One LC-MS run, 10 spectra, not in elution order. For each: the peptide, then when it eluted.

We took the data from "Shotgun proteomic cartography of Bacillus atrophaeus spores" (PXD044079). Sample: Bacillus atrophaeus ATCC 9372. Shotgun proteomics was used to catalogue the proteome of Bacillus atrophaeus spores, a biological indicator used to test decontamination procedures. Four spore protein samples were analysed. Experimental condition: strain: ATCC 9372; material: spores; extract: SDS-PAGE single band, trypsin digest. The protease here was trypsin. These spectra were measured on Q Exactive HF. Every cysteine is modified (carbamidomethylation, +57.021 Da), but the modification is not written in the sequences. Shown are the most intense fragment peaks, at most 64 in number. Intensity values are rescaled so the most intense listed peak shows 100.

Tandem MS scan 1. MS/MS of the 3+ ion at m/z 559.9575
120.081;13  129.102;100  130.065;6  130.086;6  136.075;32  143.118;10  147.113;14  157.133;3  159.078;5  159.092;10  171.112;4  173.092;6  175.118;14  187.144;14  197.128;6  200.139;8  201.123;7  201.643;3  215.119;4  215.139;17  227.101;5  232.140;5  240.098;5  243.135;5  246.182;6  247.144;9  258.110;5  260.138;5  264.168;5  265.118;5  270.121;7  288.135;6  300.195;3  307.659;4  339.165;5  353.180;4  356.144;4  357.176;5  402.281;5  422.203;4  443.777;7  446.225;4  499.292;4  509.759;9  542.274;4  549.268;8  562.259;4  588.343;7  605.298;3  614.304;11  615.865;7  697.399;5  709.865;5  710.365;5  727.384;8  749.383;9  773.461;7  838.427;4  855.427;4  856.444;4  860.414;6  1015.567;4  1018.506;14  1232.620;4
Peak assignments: {"y1-H2O": 129.10, "y1-NH3": 130.09, "imm. Y": 136.08, "y1": 147.11, "imm. W": 159.09, "y2-H2O": 200.14, "y2-NH3": 201.12, "b2": 260.14, "y5 2+": 307.66, "b3": 446.23, "y8 2+": 509.76, "internal YQLH": 542.27, "y5": 614.30, "y11 2+": 709.87, "y6-NH3": 710.37, "y6": 727.38, "y7-NH3": 838.43, "y8": 1018.51}
Best match: MKWTIYQLHQMAK [99%]
Eluted at 70.3 min

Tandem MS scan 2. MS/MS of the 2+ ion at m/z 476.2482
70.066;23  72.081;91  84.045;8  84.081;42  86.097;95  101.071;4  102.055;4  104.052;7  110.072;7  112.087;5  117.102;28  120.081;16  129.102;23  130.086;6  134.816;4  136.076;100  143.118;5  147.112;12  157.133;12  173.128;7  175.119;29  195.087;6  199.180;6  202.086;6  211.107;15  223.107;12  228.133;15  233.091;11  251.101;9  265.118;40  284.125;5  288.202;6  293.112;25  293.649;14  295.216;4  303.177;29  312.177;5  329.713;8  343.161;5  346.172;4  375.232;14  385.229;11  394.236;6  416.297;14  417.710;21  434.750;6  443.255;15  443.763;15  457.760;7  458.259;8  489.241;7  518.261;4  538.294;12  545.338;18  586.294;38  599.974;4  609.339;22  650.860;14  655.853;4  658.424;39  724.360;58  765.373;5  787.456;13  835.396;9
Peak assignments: {"imm. V": 72.08, "imm. Q-NH3": 84.05, "imm. L/I": 86.10, "imm. Q": 101.07, "imm. R-NH3": 112.09, "imm. Y": 136.08, "y1": 175.12, "b2-NH3": 211.11, "internal YS-CO": 223.11, "b2": 228.13, "internal YS-H2O": 233.09, "internal YS": 251.10, "y2": 288.20, "b3": 343.16, "y3": 375.23, "y7-H2O 2+": 417.71, "y4": 538.29, "y5": 609.34, "y6": 724.36, "y7-NH3": 835.40}
Best match: VQDAYSLR [99%]
Eluted at 43.3 min

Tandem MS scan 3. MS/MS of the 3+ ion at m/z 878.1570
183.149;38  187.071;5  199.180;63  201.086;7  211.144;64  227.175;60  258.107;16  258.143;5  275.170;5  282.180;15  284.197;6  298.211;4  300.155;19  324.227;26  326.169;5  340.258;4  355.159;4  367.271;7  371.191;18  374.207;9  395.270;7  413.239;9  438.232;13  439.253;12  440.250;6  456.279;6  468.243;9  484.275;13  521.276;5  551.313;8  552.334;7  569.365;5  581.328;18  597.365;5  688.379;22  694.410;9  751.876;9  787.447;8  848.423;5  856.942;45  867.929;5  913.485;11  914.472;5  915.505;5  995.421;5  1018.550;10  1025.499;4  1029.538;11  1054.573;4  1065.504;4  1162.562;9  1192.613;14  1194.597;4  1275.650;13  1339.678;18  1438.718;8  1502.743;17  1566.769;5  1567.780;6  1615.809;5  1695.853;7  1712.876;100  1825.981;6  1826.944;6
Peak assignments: {"internal PI-CO": 183.15, "internal GE": 187.07, "a2": 199.18, "internal EA": 201.09, "internal PI": 211.14, "b2": 227.18, "internal GEA": 258.11, "y2-NH3": 258.14, "y2": 275.17, "internal API": 282.18, "internal LLG": 284.20, "internal LGE": 300.16, "internal PII": 324.23, "b3": 340.26, "internal GEAP": 355.16, "internal LGEA": 371.19, "internal PIY": 374.21, "internal LLGE": 413.24, "y3": 438.23, "internal PIYF": 521.28, "y4": 551.31, "a6": 569.37, "b6": 597.37, "y5": 688.38, "b7": 694.41, "y11 2+": 751.88, "y6": 787.45, "y13-NH3 2+": 848.42, "y13 2+": 856.94, "y14 2+": 913.49, "y7": 915.51, "y16 2+": 1018.55, "y8": 1029.54, "y9": 1192.61, "y10": 1339.68, "y11": 1502.74, "y12": 1615.81, "y13-NH3": 1695.85, "y13": 1712.88, "y14": 1825.98}
Best match: LLLGEAPIIPIYFYNQVHLYQK [99%]
Eluted at 117.8 min

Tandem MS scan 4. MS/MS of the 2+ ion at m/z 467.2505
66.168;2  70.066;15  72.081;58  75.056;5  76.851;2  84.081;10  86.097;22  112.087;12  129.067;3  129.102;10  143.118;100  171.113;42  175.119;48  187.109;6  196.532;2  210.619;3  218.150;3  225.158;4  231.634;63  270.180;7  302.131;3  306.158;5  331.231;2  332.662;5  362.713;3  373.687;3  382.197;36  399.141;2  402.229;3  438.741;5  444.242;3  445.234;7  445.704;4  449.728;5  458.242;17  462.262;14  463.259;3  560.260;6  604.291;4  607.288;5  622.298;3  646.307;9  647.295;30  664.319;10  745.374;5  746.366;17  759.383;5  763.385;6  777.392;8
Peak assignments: {"imm. V": 72.08, "imm. L/I": 86.10, "imm. R-NH3": 112.09, "a2": 143.12, "b2": 171.11, "y1": 175.12, "internal VS": 187.11, "b3": 270.18, "y5 2+": 332.66, "y6-NH3 2+": 373.69, "y6 2+": 382.20, "y7 2+": 438.74, "y3-NH3": 445.23, "precursor-H2O 2+": 458.24, "y3": 462.26, "y4-NH3": 560.26, "y5-H2O": 646.31, "y5-NH3": 647.30, "y5": 664.32, "y6-H2O": 745.37, "y6-NH3": 746.37, "b7": 759.38, "y6": 763.39}
Best match: GIVSDMRR [99%]
Eluted at 30.6 min

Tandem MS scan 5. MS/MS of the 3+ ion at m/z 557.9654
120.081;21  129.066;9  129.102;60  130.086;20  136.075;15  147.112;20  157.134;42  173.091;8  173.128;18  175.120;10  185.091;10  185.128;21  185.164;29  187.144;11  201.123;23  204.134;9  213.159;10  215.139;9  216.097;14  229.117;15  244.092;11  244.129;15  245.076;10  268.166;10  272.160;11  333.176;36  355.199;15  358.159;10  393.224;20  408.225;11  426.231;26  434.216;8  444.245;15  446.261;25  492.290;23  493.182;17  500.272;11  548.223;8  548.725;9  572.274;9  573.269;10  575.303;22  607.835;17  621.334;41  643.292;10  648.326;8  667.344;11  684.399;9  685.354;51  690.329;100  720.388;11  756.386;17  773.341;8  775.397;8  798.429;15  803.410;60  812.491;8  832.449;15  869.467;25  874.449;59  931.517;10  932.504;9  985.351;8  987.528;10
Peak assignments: {"y1-H2O": 129.10, "y1-NH3": 130.09, "y1": 147.11, "internal LA-CO": 157.13, "internal LA": 185.13, "internal ID-CO": 201.12, "internal ID": 229.12, "internal DE": 245.08, "y3": 333.18, "internal IDE": 358.16, "b8-H2O 2+": 426.23, "y4": 446.26, "internal KEEL": 500.27, "b5": 572.27, "y5": 575.30, "b6-H2O": 667.34, "b6": 685.35, "y6": 690.33, "b7": 798.43, "y7": 803.41, "b8": 869.47, "y8": 874.45, "y9": 987.53}
Best match: ANKEELLAIDEIGEK [99%]
Eluted at 79.3 min

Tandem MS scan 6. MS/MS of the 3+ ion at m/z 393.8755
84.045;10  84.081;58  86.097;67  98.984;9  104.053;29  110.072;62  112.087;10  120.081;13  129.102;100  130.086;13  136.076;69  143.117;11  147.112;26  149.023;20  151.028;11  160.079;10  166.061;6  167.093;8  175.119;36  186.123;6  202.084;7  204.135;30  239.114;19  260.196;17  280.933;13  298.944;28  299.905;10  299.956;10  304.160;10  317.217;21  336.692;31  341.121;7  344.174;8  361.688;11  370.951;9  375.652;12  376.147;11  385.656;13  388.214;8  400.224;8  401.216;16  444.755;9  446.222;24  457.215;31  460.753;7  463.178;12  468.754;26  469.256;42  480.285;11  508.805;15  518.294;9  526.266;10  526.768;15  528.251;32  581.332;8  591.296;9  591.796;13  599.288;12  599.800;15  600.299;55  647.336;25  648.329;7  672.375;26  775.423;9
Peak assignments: {"imm. K-NH3": 84.08, "imm. L/I": 86.10, "imm. R-NH3": 112.09, "y1-H2O": 129.10, "y1-NH3": 130.09, "imm. Y": 136.08, "y1": 147.11, "y2-H2O": 186.12, "y2": 204.14, "y3": 317.22, "b4": 457.22, "y4": 480.29, "b5": 528.25, "y5": 581.33, "b6": 599.29}
Best match: NRADAATYIGK [99%]
Eluted at 31.0 min

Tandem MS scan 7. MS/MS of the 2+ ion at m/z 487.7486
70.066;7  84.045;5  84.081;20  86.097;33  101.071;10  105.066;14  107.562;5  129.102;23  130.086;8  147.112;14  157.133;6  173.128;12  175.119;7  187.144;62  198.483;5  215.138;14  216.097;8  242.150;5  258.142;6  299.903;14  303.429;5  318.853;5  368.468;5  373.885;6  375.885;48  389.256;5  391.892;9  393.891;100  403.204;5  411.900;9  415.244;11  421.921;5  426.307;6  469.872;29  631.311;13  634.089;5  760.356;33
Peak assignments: {"imm. E-H2O": 84.05, "imm. L/I": 86.10, "y1": 175.12, "a2": 187.14, "b2": 215.14, "y3": 403.20, "y5": 631.31, "y6": 760.36}
Best match: TLEEVNNR [99%]
Eluted at 25.9 min

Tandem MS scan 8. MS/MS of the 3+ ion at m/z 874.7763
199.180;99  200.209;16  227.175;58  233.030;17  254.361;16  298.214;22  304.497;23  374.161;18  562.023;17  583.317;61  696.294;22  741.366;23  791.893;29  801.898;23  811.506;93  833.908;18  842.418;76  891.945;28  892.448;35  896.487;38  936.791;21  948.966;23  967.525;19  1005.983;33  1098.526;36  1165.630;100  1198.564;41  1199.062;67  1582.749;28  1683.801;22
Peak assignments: {"a2": 199.18, "b2": 227.18, "b3": 298.21, "y11 2+": 583.32, "y14 2+": 741.37, "y15 2+": 791.89, "y16-NH3 2+": 833.91, "y16 2+": 842.42, "y17 2+": 891.95, "y17 2+ iso1": 892.45, "y8": 896.49, "y18 2+": 948.97, "y9": 967.53, "y19 2+": 1005.98, "y21 2+": 1098.53, "y11": 1165.63, "y23 2+": 1198.56, "y23 2+ iso1": 1199.06, "y15": 1582.75, "y16": 1683.80}
Best match: IIAEGQNNVTTSNDPTAHAEVTAIR [99%]
Eluted at 65.5 min

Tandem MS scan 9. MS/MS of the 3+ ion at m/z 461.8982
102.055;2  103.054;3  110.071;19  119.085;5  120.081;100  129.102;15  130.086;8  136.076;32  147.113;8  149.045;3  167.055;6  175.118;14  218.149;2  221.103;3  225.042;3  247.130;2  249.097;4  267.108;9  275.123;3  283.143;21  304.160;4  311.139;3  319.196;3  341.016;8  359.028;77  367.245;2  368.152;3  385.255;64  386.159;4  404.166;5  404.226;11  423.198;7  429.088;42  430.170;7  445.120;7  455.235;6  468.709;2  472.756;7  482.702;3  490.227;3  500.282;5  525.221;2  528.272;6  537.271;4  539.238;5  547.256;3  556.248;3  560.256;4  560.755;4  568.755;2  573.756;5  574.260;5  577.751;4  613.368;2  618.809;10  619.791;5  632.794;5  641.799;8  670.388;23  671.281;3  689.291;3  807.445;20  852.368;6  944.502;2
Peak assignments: {"imm. E": 102.06, "imm. H": 110.07, "imm. F": 120.08, "imm. Y": 136.08, "y1": 175.12, "internal HH-CO": 247.13, "internal EH-H2O": 249.10, "internal EH": 267.11, "internal HH": 275.12, "a2": 283.14, "b2": 311.14, "y3-H2O": 367.25, "y3": 385.26, "internal EHH-H2O": 386.16, "internal EHH": 404.17, "y7 2+": 404.23, "internal HGLD": 423.20, "internal YEH": 430.17, "y8 2+": 472.76, "y4": 500.28, "y9-H2O 2+": 528.27, "y9 2+": 537.27, "y5": 613.37, "y10 2+": 618.81, "y6": 670.39, "y7": 807.45, "y8": 944.50}
Best match: FYEHHGLDPIR [99%]
Eluted at 45.0 min

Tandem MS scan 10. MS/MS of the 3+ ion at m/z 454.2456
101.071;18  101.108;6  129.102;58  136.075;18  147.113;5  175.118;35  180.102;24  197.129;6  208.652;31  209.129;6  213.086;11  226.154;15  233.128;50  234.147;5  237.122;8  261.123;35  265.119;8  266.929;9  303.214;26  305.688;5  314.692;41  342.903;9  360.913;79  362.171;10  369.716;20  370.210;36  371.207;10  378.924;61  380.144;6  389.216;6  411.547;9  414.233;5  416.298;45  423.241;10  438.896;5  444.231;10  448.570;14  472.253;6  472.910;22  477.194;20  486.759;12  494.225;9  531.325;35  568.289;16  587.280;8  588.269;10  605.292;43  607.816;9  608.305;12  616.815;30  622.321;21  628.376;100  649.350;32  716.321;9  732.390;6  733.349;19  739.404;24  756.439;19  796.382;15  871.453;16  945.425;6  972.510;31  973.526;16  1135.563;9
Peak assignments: {"imm. Q": 101.07, "a1": 101.11, "imm. Y": 136.08, "y1": 175.12, "y3 2+": 208.65, "b2-NH3": 209.13, "internal PD": 213.09, "b2": 226.15, "internal PY-CO": 233.13, "b4-NH3 2+": 237.12, "internal PY": 261.12, "internal YT": 265.12, "y2": 303.21, "y5-H2O 2+": 305.69, "y5 2+": 314.69, "internal PYT": 362.17, "y6-H2O 2+": 369.72, "y6-NH3 2+": 370.21, "b3-H2O": 371.21, "internal YTD": 380.14, "b3": 389.22, "y10 3+": 411.55, "y3": 416.30, "precursor-NH3 3+": 448.57, "b4-H2O": 472.25, "internal PYTD": 477.19, "y8 2+": 486.76, "y4": 531.33, "y9 2+": 568.29, "b5-H2O": 587.28, "b5-NH3": 588.27, "b5": 605.29, "y10-H2O 2+": 607.82, "y10-NH3 2+": 608.31, "y10 2+": 616.82, "y5": 628.38, "b6-NH3": 716.32, "b6": 733.35, "y6-NH3": 739.40, "y6": 756.44, "y7": 871.45, "b8": 945.43, "y8": 972.51, "y9": 1135.56}
Best match: KPYTDQPDIKR [99%]
Eluted at 22.6 min